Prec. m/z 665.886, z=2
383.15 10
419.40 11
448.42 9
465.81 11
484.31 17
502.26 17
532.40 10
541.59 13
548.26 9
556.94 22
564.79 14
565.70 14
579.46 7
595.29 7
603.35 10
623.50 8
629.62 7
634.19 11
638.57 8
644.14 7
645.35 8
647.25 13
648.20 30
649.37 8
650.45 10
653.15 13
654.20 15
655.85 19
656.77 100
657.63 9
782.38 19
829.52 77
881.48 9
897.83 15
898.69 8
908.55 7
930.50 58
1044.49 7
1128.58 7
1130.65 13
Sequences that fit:
- AESITPPIVYIK (prob. 0.90)
Chemical formula: C63H103N13O18
Explained intensity: 46%
Backbone bonds with an ion: 4 of 11
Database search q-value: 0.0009
Peak labels:
| m/z | ion |
|---|---|
| 383.15 | b4-H2O |
| 465.81 | y8++ |
| 484.31 | b5-H2O |
| 502.26 | b5 |
| 656.77 | parent-H2O++ |
| 829.52 | y7 |
| 908.55 | b9 |
| 930.50 | y8 |
| 1130.65 | y10 |

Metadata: The study covers Bathymodiolus thermophilus and Bathymodiolus azoricus. Experimental condition: material: gill tissue. Digestion enzyme: trypsin. Fragment masses are of low resolution, good to about 0.5 m/z.